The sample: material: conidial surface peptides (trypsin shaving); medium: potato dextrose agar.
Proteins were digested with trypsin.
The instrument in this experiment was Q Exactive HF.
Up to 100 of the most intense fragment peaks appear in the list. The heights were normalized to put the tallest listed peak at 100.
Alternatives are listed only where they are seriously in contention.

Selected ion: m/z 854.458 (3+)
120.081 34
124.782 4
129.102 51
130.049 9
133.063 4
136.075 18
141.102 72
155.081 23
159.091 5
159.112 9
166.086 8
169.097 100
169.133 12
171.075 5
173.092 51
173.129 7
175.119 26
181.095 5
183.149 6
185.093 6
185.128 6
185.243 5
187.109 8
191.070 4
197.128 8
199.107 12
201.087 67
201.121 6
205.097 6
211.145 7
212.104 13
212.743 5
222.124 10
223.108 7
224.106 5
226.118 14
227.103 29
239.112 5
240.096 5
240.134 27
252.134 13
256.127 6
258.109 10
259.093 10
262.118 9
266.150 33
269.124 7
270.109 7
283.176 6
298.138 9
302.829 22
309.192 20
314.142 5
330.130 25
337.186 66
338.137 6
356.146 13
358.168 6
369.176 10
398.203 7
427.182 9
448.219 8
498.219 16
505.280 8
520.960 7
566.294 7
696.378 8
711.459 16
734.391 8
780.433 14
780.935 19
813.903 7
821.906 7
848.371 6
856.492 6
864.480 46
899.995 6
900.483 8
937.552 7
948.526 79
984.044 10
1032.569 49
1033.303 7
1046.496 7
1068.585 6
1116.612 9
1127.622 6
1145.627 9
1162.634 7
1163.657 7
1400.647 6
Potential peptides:
* AEEPAPAPAPAPASAAPQPEPVALRR - 99%
Molecular formula: C113H181N33O35
Explained intensity: 44%
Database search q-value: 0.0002
Neutral mass: 2560.352 Da
Order not shown by the fragments: A1-E2, P10-A11, P12-Q18, P19-E20, P21-R25
Peak labels: 173.09 [a2], 175.12 [y1], 201.09 [b2], 240.13 [internal APA], 256.13 [internal PAS], 266.15 [internal PAP], 298.14 [internal EPA], 330.13 [b3], 337.19 [internal PAPA], 338.14 [internal EEP-H2O], 356.15 [internal EEP], 398.20 [internal PASAA], 427.18 [b4], 498.22 [b5], 505.28 [internal PAPAPA], 711.46 [y6], 780.43 [y15²⁺], 780.94 [y15²⁺ 13C], 864.48 [y17²⁺], 900.00 [y18²⁺], 937.55 [y8], 948.53 [y19²⁺], 984.04 [y20²⁺], 1032.57 [y21²⁺], 1116.61 [y23²⁺]